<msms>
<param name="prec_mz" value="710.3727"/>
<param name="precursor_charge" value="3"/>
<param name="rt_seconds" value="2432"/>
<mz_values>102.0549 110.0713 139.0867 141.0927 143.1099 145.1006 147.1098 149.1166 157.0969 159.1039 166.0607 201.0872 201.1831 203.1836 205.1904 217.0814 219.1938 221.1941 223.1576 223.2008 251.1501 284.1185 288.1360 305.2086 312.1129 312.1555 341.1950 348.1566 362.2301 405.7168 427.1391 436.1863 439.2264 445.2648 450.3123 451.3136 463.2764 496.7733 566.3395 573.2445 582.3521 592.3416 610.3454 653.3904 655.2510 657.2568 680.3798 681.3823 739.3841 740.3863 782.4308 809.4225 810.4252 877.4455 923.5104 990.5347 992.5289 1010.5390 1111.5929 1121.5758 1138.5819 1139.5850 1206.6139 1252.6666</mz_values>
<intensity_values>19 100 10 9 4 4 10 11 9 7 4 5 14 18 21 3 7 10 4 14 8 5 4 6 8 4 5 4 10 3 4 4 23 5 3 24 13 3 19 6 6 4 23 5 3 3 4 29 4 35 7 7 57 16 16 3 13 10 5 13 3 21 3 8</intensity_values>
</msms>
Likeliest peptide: [iTRAQ8plex]-GTFAELSELHC[Propionamide]DK[iTRAQ8plex] (confidence 90%)
PTMs: an iTRAQ 8-plex tag on the N-terminus, propionamide on C11 and an iTRAQ 8-plex tag on K13
Molecular formula: C79[13C]14H149N23[15N]2O29S
Theoretical neutral mass: 2128.1084 Da
Precursor error: -5.7 ppm
Backbone bonds with an ion: 12 of 12
Source protein: Hemoglobin subunit beta-C (HBBC, P02078)
Position in protein: 79-91
Protein's organism: Capra hircus
What each peak is:
| m/z | ion |
|---|---|
| 102.0549 | imm(E) |
| 110.0713 | imm(H) |
| 201.0872 | internal-AE |
| 217.0814 | internal-SE |
| 251.1501 | internal-LH |
| 284.1185 | internal-HC[Propionamide]-CO |
| 305.2086 | cleaved tag |
| 312.1129 | internal-HC[Propionamide] |
| 362.2301 | b1 |
| 427.1391 | internal-HC[Propionamide]D |
| 439.2264 | y4++ |
| 445.2648 | b2-H2O |
| 451.3136 | y1 |
| 463.2764 | b2 |
| 566.3395 | y2 |
| 582.3521 | a3 |
| 592.3416 | b3-H2O |
| 610.3454 | b3 |
| 653.3904 | a4 |
| 681.3823 | b4 |
| 740.3863 | y3 |
| 782.4308 | a5 |
| 810.4252 | b5 |
| 877.4455 | y4 |
| 923.5104 | b6 |
| 990.5347 | y5 |
| 992.5289 | b7-H2O |
| 1010.5390 | b7 |
| 1111.5929 | a8 |
| 1121.5758 | b8-H2O |
| 1139.5850 | b8 |
| 1206.6139 | y7 |
| 1252.6666 | b9 |

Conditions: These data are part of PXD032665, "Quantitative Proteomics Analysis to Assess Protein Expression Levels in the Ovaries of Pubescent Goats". This one is from Capra hircus. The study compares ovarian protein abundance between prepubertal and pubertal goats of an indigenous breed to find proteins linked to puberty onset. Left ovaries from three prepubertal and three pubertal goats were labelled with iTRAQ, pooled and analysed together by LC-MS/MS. Digestion protease: trypsin. Data acquired on Q Exactive HF.